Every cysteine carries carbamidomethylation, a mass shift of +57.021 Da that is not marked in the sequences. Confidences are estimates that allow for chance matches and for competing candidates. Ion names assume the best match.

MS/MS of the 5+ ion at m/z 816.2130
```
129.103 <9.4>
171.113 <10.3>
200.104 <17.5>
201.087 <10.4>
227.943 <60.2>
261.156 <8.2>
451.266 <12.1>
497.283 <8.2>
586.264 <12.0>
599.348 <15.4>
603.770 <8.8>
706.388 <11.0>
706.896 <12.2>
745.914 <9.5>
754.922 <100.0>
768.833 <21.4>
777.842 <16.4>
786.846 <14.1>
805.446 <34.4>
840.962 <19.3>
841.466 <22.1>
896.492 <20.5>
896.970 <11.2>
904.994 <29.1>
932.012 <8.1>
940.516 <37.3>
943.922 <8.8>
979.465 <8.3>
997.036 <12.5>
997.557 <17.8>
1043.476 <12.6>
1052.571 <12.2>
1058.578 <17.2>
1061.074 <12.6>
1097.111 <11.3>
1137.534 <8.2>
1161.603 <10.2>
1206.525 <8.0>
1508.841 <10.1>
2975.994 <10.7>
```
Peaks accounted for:
ion	m/z
y1-H2O	129.103
b2	171.113
internal AQ	200.104
internal AE	201.087
y2	261.156
internal PPQK	451.266
y5	599.348
b13-H2O^2	603.770
y12^2	706.388
y12^2 isotope	706.896
y13^2	754.922
b17-H2O^2	777.842
b17^2	786.846
y14^2	805.446
y15^2	840.962
y15^2 isotope	841.466
y16-NH3^2	896.492
y16^2	904.994
y17-NH3^2	932.012
y17^2	940.516
b10	979.465
y18^2	997.036
y19-NH3^2	1052.571
y9	1058.578
y19^2	1061.074
b12	1137.534
b13-H2O	1206.525
y13	1508.841
Peptide matches:
#1 LGGPTATHEDASSSSSSLAEAQLAQATPPQKPQPHPQLNK - probable
PTMs: none; Chemical formula: C173H278N52O62; Share of listed intensity explained: 72%; Cleavages seen: 15 of 39; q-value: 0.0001; Observed mass: 4076.029 Da; Order not fixed by the main ion series: L1-G2, G3-D10, A11-S12, L18-A21, P29-K31, P32-H35, P36-L38, N39-K40

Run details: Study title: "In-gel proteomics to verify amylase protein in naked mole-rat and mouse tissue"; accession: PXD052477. The study covers Mus musculus and Heterocephalus glaber. Conditions of this sample: extract: in-gel tryptic digest. The proteins underwent trypsin digestion. Fragment spectra were generated by HCD and measured on Orbitrap Exploris 480.